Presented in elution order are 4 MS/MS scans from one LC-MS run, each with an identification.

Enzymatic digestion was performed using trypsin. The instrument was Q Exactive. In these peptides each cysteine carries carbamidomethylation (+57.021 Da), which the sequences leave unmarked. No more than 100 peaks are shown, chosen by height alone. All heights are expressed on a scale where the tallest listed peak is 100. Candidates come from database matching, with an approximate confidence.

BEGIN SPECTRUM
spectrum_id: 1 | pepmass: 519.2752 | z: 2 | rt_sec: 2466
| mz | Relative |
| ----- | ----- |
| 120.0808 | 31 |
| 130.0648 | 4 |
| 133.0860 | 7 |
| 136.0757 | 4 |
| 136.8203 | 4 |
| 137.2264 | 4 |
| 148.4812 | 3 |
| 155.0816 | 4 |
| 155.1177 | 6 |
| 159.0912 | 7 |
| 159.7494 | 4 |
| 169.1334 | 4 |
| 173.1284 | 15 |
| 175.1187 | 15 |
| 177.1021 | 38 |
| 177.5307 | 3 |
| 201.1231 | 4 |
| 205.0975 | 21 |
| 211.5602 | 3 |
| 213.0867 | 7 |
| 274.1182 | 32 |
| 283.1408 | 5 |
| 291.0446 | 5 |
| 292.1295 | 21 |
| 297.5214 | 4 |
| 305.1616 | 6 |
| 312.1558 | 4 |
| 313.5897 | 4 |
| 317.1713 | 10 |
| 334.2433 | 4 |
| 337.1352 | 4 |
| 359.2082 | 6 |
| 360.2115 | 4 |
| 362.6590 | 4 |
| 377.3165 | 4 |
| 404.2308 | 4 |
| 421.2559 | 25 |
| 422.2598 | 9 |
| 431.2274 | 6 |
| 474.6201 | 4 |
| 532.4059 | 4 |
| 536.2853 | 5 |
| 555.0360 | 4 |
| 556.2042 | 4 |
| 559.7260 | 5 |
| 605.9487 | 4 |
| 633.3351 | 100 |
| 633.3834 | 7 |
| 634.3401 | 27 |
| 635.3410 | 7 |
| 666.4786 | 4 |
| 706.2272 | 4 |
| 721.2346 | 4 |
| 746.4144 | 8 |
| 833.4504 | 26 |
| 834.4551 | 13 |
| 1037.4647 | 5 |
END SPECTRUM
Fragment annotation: 175.12 [y1+ +R], 421.26 [y3+ +VF], 536.29 [y4+ +D], 633.34 [y5+ +P], 317.17 [y5++], 746.41 [y6+ +I], 833.45 [y7+ +S], 205.10 [b2+ +GF], 292.13 [b3+ +S], 305.16 [y2-NH3+], 404.23 [y3-NH3+], 274.12 [b3-H2O+], 177.10 [a2+], 173.13 [SI-CO internal], 201.12 [SI internal], 213.09 [PD internal], 312.16 [PDV internal], 120.08 [Imm-F], 422.26 [y3+ isotope], 634.34 [y5+ isotope], 635.34 [y5+ 2nd isotope], 834.46 [y7+ isotope]
Sequence: GFSIPDVFR (0.99)
Formula: C49H72N12O13
Precursor mass error: +1.6 ppm
Order taken from the database: G1-F2, V7-F8

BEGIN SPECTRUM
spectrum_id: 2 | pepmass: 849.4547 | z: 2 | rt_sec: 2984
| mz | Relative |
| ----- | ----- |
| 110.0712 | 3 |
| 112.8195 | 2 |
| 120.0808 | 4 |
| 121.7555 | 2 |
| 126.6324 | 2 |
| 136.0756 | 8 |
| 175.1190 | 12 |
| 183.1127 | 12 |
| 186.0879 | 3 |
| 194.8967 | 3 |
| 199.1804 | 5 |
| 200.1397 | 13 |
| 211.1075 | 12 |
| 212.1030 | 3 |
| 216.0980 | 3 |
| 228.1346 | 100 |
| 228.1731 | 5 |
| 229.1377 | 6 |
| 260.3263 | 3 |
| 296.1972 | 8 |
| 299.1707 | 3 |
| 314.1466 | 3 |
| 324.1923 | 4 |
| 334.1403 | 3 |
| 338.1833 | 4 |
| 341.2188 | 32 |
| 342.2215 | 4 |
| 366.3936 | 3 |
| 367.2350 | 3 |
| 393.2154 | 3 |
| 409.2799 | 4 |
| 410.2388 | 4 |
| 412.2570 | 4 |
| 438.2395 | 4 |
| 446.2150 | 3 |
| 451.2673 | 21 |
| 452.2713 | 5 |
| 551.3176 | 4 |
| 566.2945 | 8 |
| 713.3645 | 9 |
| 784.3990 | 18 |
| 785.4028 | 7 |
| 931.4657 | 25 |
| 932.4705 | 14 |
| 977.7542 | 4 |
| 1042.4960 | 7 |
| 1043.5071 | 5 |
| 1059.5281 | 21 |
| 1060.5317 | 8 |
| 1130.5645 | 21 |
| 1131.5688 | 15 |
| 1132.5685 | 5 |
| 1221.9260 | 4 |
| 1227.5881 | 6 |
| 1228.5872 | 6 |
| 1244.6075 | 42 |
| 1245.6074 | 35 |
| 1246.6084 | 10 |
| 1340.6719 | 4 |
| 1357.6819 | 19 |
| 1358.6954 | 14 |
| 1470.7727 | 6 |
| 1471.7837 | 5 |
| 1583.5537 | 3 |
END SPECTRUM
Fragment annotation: 175.12 [y1+ +R], 338.18 [y2+ +Y], 451.27 [y3+ +L], 566.29 [y4+ +D], 713.36 [y5+ +F], 784.40 [y6+ +A], 931.47 [y7+ +F], 1059.53 [y8+ +Q], 1130.56 [y9+ +A], 1244.61 [y10+ +N], 1357.68 [y11+ +L], 1470.77 [y12+ +L], 228.13 [b2+ +LN], 341.22 [b3+ +L], 1042.50 [y8-NH3+], 1227.59 [y10-NH3+], 1340.67 [y11-NH3+], 211.11 [b2-NH3+], 324.19 [b3-NH3+], 551.32 [b5-NH3+], 200.14 [a2+], 186.09 [NA internal], 299.17 [LNA internal], 314.15 [NAQ internal], 334.14 [AFD internal], 412.26 [LLNA internal], 120.08 [Imm-F], 136.08 [Imm-Y], 229.14 [b2+ isotope], 342.22 [b3+ isotope], 452.27 [y3+ isotope], 785.40 [y6+ isotope], 932.47 [y7+ isotope], 1043.51 [y8-NH3+ isotope], 1060.53 [y8+ isotope], 1131.57 [y9+ isotope], 1132.57 [y9+ 2nd isotope], 1228.59 [y10-NH3+ isotope], 1245.61 [y10+ isotope], 1246.61 [y10+ 2nd isotope], 1358.70 [y11+ isotope], 1471.78 [y12+ isotope]
Sequence: LNLLNAQFAFDLYR (0.99)
Formula: C80H120N20O21
Precursor mass error: +0.7 ppm
Order taken from the database: L1-N2

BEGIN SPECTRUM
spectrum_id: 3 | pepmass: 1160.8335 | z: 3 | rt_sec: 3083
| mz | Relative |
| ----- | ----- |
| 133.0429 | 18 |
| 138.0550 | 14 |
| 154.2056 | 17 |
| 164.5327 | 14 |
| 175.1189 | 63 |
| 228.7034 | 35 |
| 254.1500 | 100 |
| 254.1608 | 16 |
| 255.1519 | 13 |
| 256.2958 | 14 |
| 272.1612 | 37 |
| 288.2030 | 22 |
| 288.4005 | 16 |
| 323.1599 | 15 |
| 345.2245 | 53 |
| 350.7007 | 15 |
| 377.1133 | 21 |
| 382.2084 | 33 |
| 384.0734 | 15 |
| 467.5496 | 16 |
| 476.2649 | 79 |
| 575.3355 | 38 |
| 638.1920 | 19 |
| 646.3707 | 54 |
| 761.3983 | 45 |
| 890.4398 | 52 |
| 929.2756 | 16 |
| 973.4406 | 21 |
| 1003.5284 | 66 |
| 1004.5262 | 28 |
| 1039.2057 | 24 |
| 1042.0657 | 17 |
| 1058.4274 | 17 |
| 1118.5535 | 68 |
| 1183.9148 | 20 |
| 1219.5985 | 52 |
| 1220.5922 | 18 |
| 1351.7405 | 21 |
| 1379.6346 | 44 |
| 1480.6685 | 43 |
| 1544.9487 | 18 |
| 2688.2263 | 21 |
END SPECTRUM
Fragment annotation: 175.12 [y1+ +R], 288.20 [y2+ +L], 345.22 [y3+ +G], 476.26 [y4+ +M], 575.34 [y5+ +V], 646.37 [y6+ +A], 761.40 [y7+ +D], 890.44 [y8+ +E], 1003.53 [y9+ +L], 1118.55 [y10+ +D], 1219.60 [y11+ +T], 1379.63 [y12+ +C], 1480.67 [y13+ +T], 272.16 [b3+ +GTI], 254.15 [b3-H2O+], 377.11 [CDT internal], 382.21 [PVGQ internal], 133.04 [Imm-C(cam)], 255.15 [b3-H2O+ isotope], 1004.53 [y9+ isotope], 1220.59 [y11+ isotope]
Sequence: GTIYPVGQFWEEGCDTCTCTDLEDAVMGLR (0.90)
Formula: C147H222N38O52S4
Precursor mass error: +0.2 ppm
Order taken from the database: G1-I3, Y4-C17

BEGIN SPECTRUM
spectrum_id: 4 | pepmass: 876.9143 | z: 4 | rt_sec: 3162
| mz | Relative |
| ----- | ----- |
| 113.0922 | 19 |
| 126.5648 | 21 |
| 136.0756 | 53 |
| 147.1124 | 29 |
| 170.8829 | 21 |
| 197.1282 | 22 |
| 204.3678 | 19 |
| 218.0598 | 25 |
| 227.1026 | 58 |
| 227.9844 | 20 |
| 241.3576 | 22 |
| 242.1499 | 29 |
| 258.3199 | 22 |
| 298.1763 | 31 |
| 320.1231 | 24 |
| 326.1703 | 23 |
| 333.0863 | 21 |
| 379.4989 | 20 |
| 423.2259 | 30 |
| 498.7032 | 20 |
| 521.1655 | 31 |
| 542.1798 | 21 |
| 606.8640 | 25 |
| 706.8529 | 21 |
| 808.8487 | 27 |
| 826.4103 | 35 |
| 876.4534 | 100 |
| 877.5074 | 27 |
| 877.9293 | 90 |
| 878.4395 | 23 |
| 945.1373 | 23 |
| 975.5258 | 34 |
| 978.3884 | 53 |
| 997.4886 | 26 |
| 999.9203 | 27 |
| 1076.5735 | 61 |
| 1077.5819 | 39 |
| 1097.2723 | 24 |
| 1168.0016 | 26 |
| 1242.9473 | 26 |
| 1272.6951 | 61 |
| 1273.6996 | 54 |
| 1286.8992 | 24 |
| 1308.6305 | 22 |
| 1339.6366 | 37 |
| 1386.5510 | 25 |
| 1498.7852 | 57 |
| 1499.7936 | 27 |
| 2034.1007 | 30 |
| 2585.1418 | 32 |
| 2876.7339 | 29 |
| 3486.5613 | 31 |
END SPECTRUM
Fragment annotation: 147.11 [y1+ +K], 975.53 [y9+], 1076.57 [y10+ +T], 1272.70 [y12+ +PV], 1498.79 [y14+ +PE], 218.06 [b2+ +CG], 333.09 [b3+ +D], 521.17 [b5+ +TS], 978.39 [b10-H2O+], 242.15 [GAL internal], 298.18 [PVT internal], 326.17 [EPV internal], 423.23 [PEPV internal], 136.08 [Imm-Y], 1077.58 [y10+ isotope], 1273.70 [y12+ isotope], 1499.79 [y14+ isotope]
Sequence: CGDTSSSTVTLGCLVSSYMPEPVTVTWNSGALK (0.90)
Formula: C149H238N38O53S3
Precursor mass error: +0.6 ppm
Order taken from the database: C1-G2, T4-S5, S6-M19, P20-E21, P22-V23, V25-L32